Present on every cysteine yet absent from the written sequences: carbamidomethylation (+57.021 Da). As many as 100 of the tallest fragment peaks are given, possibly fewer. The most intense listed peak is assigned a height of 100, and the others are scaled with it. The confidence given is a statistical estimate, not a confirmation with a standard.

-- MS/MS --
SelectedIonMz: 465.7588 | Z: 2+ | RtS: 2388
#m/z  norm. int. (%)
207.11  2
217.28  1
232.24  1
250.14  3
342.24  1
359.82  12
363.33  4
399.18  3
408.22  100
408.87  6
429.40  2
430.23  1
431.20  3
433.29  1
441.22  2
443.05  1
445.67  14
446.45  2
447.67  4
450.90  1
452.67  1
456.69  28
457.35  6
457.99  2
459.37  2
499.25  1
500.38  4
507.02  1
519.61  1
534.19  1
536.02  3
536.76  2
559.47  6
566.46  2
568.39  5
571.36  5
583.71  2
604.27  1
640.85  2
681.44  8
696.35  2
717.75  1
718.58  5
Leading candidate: DPFAHLPK(+6) - 99%
Mods: a heavy SILAC label on K8
Formula: C38[13C]6H65N11O11
Calculated monoisotopic mass: 929.5066 Da
Precursor mass error: -3.8 ppm
Share of listed intensity explained: 69%
Backbone bonds with an ion: 6 of 7
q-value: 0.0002
Protein match: Elongation factor 1-gamma (Eef1g, Q9D8N0)
Residues: 278-285
Stretches of unproven order: P7-K8
Matched peaks:
250.14,y2 +PK(+6)
363.33,y3 +L
500.38,y4 +H
571.36,y5 +A
718.58,y6 +F
359.82,y6^2
408.22,y7^2 +P
431.20,b4
568.39,b5 +H
681.44,b6 +L
456.69,precursor-H2O^2

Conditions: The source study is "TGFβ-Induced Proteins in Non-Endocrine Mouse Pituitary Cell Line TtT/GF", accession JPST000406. The sample was sourced from Mus musculus. Recorded for this sample: strain: TtT/GF; material: cultured cells; silac mix: vehicle (light) and TGFβ (heavy); fraction: fraction 15. Enzymatic digestion was performed using trypsin. Spectra were acquired on LTQ Orbitrap. Low-resolution MS/MS; allow 0.5 m/z on fragment masses.